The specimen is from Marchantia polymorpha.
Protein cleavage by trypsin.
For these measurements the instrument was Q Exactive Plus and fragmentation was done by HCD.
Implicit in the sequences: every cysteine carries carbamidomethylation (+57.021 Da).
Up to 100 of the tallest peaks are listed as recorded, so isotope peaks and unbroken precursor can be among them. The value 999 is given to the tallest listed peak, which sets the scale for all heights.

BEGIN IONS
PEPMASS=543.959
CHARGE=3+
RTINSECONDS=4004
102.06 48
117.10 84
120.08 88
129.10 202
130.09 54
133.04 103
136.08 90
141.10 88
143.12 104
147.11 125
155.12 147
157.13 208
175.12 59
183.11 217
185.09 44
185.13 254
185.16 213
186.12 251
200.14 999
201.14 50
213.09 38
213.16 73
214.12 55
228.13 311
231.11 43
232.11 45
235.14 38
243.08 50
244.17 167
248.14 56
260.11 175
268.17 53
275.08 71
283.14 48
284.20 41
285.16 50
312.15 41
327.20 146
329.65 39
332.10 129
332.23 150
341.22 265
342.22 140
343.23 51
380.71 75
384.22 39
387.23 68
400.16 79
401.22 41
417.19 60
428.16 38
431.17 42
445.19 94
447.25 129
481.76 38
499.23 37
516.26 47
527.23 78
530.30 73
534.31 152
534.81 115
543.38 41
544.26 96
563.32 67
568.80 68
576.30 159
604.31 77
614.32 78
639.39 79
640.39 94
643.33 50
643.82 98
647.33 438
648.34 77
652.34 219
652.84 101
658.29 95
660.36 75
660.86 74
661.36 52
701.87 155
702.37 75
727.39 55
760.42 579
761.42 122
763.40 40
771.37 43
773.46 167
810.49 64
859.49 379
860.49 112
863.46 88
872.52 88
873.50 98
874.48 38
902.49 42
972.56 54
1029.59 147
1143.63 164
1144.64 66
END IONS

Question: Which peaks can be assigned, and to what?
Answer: 147.11 y1, 332.23 y3, 447.25 y4, 576.30 y5, 647.33 y6, 760.42 y7, 380.71 y7²⁺, 859.49 y8, 972.56 y9, 1029.59 y10, 1143.63 y11, 652.34 y12²⁺, 701.87 y13²⁺, 228.13 b2, 327.20 b3, 658.29 b6, 771.37 b7, 129.10 y1-H2O, 130.09 y1-NH3, 563.32 y11-H2O²⁺, 643.33 y12-H2O²⁺, 643.82 y12-NH3²⁺, 200.14 a2, 157.13 int LA-CO, 185.13 int LA, 185.16 int LV-CO, 186.12 int GK, 213.16 int LV, 232.11 int VC-CO, 260.11 int VC, 275.08 int CN, 284.20 int VLA, 285.16 int NGL, 332.10 int CNG, 384.22 int NGLV, 431.17 int VCNG, 445.19 int CNGL, 102.06 E immonium, 133.04 C(cam) immonium, 201.14 a2 isotope, 648.34 y6 isotope, 652.84 y12²⁺ isotope, 702.37 y13²⁺ isotope, 761.42 y7 isotope, 860.49 y8 isotope, 1144.64 y11 isotope

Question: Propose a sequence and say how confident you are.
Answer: NLVCNGLVLAEDGKK (99%)

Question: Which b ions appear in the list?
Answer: b2, b3, b6 and b7.